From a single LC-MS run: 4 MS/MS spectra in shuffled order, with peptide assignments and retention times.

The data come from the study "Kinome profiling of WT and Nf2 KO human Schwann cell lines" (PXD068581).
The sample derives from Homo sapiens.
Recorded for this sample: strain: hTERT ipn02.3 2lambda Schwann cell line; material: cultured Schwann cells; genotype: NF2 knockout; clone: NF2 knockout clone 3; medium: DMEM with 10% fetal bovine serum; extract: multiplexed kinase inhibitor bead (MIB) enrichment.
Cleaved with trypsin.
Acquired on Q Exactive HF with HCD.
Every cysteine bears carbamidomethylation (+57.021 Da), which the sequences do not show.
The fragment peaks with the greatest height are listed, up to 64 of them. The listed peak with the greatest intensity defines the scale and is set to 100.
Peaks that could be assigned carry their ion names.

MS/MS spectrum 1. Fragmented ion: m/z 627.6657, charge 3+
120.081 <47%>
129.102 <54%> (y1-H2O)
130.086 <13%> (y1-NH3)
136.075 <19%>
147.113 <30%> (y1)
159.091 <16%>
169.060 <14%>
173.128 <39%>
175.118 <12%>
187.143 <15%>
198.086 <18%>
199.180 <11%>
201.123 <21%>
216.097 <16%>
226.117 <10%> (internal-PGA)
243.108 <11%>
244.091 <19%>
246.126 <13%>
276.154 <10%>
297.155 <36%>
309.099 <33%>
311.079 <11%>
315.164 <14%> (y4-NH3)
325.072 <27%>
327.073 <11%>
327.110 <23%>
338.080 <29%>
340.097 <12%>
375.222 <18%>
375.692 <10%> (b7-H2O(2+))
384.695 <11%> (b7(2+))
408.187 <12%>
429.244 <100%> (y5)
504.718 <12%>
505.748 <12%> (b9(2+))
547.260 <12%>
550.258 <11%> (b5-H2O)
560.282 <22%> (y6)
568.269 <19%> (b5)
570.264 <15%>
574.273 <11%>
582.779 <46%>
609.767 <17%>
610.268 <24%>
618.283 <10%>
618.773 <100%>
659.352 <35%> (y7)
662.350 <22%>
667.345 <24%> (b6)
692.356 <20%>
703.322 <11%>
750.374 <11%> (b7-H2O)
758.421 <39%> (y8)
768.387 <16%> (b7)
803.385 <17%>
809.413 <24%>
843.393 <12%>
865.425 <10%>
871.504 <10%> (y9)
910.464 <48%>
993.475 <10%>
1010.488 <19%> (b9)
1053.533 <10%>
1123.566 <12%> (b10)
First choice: HTLSEVTNQLVVMPGAGK
Match confidence: 0.99
Lower-ranked matches: none close
Recorded at 78.7 min

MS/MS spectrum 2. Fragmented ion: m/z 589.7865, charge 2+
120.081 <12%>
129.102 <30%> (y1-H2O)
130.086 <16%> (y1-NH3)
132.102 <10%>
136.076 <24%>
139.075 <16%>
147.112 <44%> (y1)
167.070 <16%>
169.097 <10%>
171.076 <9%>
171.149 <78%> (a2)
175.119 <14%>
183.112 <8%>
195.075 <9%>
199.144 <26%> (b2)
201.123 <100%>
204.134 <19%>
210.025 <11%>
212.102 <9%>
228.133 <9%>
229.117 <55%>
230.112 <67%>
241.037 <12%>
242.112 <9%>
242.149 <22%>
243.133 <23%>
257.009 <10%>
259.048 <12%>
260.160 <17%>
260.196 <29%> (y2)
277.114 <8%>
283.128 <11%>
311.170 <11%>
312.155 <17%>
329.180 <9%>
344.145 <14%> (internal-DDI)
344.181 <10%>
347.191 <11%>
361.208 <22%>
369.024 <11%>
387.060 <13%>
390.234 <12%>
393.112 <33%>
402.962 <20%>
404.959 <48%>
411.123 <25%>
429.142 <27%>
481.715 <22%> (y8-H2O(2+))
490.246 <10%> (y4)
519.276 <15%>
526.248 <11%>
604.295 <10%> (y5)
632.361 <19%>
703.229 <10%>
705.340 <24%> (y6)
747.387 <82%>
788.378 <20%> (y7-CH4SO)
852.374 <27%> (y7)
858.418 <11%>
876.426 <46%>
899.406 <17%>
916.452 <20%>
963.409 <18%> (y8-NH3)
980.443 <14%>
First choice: VVQM(ox)TNDDIK
Match confidence: 0.99
Lower-ranked matches: none close
Recorded at 37.0 min

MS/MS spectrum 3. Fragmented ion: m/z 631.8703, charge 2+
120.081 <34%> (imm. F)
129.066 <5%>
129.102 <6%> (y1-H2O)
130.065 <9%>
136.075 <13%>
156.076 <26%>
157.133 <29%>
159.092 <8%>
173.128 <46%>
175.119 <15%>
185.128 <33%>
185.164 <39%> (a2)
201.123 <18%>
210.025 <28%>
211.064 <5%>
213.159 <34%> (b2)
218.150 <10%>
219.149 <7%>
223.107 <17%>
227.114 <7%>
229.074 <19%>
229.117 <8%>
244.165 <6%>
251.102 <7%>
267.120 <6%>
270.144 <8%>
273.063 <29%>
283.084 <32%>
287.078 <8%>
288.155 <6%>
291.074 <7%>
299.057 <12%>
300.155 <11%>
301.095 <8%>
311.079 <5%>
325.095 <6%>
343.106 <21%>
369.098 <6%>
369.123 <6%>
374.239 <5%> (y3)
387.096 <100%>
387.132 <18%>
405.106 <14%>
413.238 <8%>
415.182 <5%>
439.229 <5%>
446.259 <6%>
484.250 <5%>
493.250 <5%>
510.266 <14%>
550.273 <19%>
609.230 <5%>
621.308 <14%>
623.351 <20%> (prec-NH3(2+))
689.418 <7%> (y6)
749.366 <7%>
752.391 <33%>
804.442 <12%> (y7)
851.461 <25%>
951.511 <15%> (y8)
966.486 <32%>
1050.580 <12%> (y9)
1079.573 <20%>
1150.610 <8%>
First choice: LVVFDTTLQVK
Match confidence: 0.99
Lower-ranked matches: none close
Likely interfering peptide: LALDVEIATYR (2+), giving 175.119 y1; 185.128 b2; 413.238 b4; 439.229 y3; 510.266 y4; 752.391 y6; 851.461 y7; 966.486 y8; 1079.573 y9; 1150.610 y10
Recorded at 89.1 min

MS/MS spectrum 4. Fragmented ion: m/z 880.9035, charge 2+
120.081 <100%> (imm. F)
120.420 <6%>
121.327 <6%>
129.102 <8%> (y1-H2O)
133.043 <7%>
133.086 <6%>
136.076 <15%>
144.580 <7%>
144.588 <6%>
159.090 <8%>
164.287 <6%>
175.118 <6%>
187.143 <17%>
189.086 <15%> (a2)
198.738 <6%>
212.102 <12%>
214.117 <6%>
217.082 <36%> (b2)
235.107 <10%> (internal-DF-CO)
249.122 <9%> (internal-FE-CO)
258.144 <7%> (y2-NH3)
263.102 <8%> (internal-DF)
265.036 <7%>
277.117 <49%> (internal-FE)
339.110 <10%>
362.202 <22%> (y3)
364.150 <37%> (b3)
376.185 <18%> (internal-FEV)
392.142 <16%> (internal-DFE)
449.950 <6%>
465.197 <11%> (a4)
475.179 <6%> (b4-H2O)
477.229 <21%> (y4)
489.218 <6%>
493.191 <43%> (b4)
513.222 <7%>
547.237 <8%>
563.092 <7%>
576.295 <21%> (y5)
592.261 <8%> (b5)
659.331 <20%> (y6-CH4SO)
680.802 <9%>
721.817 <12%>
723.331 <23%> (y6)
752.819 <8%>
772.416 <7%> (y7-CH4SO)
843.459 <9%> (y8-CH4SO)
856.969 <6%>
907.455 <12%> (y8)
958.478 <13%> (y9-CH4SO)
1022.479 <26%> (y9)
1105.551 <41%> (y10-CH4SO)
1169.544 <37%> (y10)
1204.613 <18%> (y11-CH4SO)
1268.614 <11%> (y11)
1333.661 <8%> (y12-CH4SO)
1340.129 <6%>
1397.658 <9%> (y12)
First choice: TDFEVFDALM(ox)VDSQK
Match confidence: 0.99
Lower-ranked matches: none close
Recorded at 108.3 min